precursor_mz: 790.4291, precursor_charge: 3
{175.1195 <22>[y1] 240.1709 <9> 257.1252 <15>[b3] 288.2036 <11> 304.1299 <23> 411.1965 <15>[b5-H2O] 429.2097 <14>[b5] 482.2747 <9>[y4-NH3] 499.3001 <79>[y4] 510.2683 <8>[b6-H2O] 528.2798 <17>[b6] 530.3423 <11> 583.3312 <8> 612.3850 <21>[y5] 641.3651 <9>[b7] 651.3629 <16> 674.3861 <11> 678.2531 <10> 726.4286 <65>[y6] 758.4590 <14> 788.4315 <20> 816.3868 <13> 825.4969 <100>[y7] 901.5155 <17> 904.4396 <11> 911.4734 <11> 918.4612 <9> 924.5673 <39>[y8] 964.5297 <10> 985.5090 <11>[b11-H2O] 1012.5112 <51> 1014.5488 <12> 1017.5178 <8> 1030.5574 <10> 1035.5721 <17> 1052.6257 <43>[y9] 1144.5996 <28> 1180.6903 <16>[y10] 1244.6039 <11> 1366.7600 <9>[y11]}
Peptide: AGQTAVLGGTFWQQVVNLPQVR
ID confidence: confident
Could also be: nothing close
PTMs: none | Theoretical neutral mass: 2368.2652 Da | Precursor error: +0.1 ppm | Matched intensity: 59% | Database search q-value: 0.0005 | Neutral mass: 2368.265 Da

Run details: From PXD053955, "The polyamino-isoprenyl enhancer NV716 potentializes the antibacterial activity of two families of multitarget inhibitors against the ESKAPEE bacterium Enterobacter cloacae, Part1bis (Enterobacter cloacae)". This one is from Enterobacter cloacae. Sample details: strain: ATCC 23355; material: cell lysate; extract: streptavidin enrichment of click-labelled proteins. Protein digestion was performed with trypsin. MS used: Q Exactive Plus. Fragments with a clear isotope pattern were recalculated as singly charged ions.